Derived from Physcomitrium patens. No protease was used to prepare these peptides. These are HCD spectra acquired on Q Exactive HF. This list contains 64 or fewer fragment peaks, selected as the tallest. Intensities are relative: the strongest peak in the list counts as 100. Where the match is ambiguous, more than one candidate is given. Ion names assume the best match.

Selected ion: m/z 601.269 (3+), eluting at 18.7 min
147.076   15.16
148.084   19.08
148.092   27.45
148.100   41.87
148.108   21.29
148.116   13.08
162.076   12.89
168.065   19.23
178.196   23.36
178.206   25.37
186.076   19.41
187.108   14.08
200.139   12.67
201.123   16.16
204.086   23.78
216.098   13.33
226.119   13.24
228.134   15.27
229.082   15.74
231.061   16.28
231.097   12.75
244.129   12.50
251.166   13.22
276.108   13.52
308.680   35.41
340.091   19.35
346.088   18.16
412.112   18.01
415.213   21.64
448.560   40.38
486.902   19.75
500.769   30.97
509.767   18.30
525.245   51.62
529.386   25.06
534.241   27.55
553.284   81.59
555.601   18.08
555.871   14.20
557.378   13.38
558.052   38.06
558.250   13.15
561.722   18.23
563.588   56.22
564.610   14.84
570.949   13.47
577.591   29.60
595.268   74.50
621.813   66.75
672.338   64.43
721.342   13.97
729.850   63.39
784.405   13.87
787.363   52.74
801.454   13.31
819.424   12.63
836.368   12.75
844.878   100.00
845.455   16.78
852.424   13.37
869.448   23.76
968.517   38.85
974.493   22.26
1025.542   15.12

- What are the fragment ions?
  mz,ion
251.166,y4^2
308.680,y5^2
509.767,y9^2
553.284,y10^2
621.813,y11^2
672.338,y12^2
729.850,y13^2
486.902,y13^3
787.363,y14^2
525.245,y14^3
844.878,y15^2
563.588,y15^3
229.082,b2
721.342,y13-NH3^2
836.368,y15-NH3^2
595.268,precursor-H2O^3
346.088,internal DDD

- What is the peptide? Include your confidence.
  [Acetyl]-ADDDTHSSSVEDRVRA (confident)